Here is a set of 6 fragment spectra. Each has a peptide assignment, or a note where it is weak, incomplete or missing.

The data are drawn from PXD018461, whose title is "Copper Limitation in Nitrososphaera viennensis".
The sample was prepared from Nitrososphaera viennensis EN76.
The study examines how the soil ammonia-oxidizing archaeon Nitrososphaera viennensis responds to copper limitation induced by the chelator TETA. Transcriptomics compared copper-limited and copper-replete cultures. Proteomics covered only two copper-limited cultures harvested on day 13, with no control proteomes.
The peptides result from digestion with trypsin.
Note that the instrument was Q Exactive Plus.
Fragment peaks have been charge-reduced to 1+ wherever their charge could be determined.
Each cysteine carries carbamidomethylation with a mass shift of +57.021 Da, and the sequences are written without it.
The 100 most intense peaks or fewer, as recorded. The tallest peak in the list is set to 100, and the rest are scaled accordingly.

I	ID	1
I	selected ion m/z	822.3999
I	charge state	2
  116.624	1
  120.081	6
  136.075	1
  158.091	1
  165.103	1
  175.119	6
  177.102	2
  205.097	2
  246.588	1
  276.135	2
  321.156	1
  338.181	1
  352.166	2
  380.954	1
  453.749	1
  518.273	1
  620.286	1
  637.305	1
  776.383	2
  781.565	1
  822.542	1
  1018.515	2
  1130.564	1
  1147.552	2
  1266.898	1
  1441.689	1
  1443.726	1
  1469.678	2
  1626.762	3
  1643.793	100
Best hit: GFFQEEIRNNAYR (90%)
Theoretical neutral mass: 1642.7852 Da; Error: +0.0 ppm; Order not shown by the fragments: G1-F2, Q4-E5, I7-R8, N9-A11
Peak labels:
120.081 immonium F
136.075 immonium Y
158.091 y1-NH3+
175.119 y1+
177.102 a2+
205.097 b2+
321.156 y2-NH3+
338.181 y2+
352.166 b3+
453.749 y7++
518.273 y8++
620.286 y5-NH3+
637.305 y5+
776.383 y6-NH3+
1018.515 y8-NH3+
1147.552 y9-NH3+
1441.689 a12+
1469.678 b12+
1643.793 parent+

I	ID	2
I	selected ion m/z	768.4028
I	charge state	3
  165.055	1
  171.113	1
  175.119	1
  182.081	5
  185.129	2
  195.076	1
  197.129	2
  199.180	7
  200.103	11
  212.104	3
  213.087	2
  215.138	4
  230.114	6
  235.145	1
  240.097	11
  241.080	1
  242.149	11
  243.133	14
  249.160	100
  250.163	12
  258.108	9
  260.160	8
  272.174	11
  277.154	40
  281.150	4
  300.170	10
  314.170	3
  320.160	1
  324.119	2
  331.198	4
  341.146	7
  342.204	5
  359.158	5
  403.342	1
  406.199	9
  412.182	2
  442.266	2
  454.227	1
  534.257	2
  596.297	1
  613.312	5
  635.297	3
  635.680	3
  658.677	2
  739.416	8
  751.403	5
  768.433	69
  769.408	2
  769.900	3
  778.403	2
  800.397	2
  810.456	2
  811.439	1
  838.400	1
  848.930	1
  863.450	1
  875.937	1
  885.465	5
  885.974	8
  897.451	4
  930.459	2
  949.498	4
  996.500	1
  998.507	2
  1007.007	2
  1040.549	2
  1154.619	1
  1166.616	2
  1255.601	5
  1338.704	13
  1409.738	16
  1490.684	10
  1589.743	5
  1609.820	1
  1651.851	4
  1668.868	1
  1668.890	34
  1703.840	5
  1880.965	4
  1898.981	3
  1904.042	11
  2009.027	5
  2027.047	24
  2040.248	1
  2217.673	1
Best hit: YLEQTPGAADRESIKEAIAQL (90%)
Theoretical neutral mass: 2302.1805 Da; Error: +2.6 ppm; Order not shown by the fragments: Y1-L2, P6-A17, Q20-L21
Peak labels:
185.129 internal AI
200.103 internal AQ
212.104 internal QT-H2O
230.114 internal QT
240.097 internal EQ-H2O
242.149 y2-H2O+
243.133 y2-NH3+
249.160 a2+
250.163 a2+ iso1
258.108 internal EQ
260.160 y2+
277.154 b2+
314.170 y3-NH3+
331.198 y3+
341.146 internal EQT-H2O
359.158 internal EQT
406.199 b3+
412.182 internal PGAAD
442.266 internal IKEA
534.257 b4+
635.297 b5+
885.465 y17++
885.974 y17++ iso1
930.459 b17++
949.498 y18++
1651.851 y16-NH3+
1668.890 y16+
1880.965 y18-NH3+
2009.027 y19-H2O+
2027.047 y19+

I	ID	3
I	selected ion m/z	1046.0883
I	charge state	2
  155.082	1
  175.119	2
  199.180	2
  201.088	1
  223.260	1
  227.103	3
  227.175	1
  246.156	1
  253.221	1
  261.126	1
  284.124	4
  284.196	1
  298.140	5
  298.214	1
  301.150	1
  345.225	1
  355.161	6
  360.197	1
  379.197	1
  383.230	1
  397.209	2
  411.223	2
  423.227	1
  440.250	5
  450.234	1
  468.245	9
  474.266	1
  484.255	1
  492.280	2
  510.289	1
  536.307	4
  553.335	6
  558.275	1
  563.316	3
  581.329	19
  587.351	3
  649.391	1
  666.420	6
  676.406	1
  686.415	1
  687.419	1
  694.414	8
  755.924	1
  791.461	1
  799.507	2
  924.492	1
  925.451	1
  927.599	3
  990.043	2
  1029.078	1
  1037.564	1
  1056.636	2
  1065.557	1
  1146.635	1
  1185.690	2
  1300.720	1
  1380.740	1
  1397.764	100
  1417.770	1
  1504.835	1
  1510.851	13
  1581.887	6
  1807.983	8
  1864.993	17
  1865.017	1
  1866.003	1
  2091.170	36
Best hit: LLGPEALPDEEKLVLEVAR (99%)
Theoretical neutral mass: 2090.1623 Da; Error: -0.1 ppm; Order not shown by the fragments: P4-E5
Peak labels:
155.082 internal GP
175.119 y1+
199.180 a2+
201.088 internal EA
227.103 internal PE
227.175 b2+
246.156 y2+
284.124 internal GPE
284.196 b3+
298.140 internal PEA
345.225 y3+
355.161 internal GPEA
397.209 internal LGPE
411.223 internal PEAL
474.266 y4+
492.280 b5-H2O+
510.289 b5+
553.335 a6+
563.316 b6-H2O+
581.329 b6+
587.351 y5+
666.420 a7+
676.406 b7-H2O+
686.415 y6+
694.414 b7+
755.924 y13++
791.461 b8+
799.507 y7+
924.492 y17-NH3++
927.599 y8+
1037.564 parent-NH3++
1056.636 y9+
1185.690 y10+
1300.720 y11+
1380.740 y12-NH3+
1397.764 y12+
1504.835 b14+
1510.851 y13+
1581.887 y14+
1807.983 y16+
1864.993 y17+
1866.003 y17+ iso1
2091.170 parent+

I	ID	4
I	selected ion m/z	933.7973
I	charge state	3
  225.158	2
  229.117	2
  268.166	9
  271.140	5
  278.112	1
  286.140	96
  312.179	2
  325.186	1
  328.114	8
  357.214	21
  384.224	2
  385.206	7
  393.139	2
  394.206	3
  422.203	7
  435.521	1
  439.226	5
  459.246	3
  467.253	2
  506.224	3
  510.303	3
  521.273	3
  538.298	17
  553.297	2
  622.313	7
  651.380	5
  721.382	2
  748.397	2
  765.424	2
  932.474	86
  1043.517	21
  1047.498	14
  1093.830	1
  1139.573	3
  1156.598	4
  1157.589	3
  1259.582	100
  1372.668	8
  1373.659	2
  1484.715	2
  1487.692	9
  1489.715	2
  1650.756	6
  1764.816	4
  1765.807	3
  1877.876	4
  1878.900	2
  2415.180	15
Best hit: GIDVPAVGNVINYDIPDDPNVYFHR (99%)
Theoretical neutral mass: 2798.3664 Da; Error: +1.3 ppm; Order not shown by the fragments: G1-D3, P5-A6, V7-V10, P16-D17, D18-N20, H24-R25
Peak labels:
229.117 internal ID
268.166 internal VPA
271.140 internal VGN
278.112 internal NY
286.140 b3+
312.179 y2+
325.186 internal PAVG
328.114 internal PDD
357.214 a4+
384.224 internal GNVI
385.206 b4+
393.139 internal NYD
459.246 y3+
506.224 internal INYD
538.298 internal PAVGNV
553.297 b6+
622.313 y4+
721.382 y5+
1047.498 y8+
1259.582 y10+
1372.668 y11+
1487.692 y12+
1650.756 y13+
1764.816 y14+
1765.807 y14+ iso1
1877.876 y15+
2415.180 y21+

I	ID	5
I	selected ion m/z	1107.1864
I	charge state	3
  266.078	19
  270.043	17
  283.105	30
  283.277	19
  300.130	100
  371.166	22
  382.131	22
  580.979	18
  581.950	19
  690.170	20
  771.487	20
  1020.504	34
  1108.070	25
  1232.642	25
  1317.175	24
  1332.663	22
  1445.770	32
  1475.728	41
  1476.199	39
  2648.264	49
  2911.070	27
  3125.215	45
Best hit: NGQADANGEFMFGAQEAHLIENGEIKELMR (60%)
Peak labels:
283.105 b3-NH3+
300.130 b3+
371.166 b4+

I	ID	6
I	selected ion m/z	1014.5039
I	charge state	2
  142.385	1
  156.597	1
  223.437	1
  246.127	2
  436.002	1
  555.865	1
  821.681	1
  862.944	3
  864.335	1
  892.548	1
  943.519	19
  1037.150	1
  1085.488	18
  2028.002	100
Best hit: STDFYSRLDPAELSTLGR (60%)
Peak labels:
862.944 y15++
943.519 y9+
1085.488 b9+
2028.002 parent+